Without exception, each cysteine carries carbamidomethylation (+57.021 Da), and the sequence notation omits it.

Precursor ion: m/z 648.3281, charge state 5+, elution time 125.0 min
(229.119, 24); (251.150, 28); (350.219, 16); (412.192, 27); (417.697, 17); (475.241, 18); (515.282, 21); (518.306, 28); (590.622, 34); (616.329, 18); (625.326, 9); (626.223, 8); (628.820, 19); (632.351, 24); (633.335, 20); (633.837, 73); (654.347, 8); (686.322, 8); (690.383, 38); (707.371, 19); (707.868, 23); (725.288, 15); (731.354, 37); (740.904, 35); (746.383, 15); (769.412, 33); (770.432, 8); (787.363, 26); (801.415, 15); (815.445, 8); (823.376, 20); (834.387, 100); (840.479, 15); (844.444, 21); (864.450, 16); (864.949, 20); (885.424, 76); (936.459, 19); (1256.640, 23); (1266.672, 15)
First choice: ESAEAAKIDLLDLVPVTEQMHIPFDYHR, 60%
Neutral mass: 3236.604 Da
Explained peaks: y3+ 475.241 | y6+ 834.387 | y6++ 417.697 | y12++ 787.363 | y14++ 885.424 | y14+++ 590.622 | b12+ 1256.640 | b12++ 628.820

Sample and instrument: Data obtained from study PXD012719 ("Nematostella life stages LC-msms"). Origin (species): Nematostella vectensis. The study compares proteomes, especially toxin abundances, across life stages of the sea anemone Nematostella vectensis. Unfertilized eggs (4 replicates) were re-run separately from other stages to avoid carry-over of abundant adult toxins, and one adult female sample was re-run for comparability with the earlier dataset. The protein sample was treated with trypsin for digestion. Run on Q Exactive, fragmented with HCD.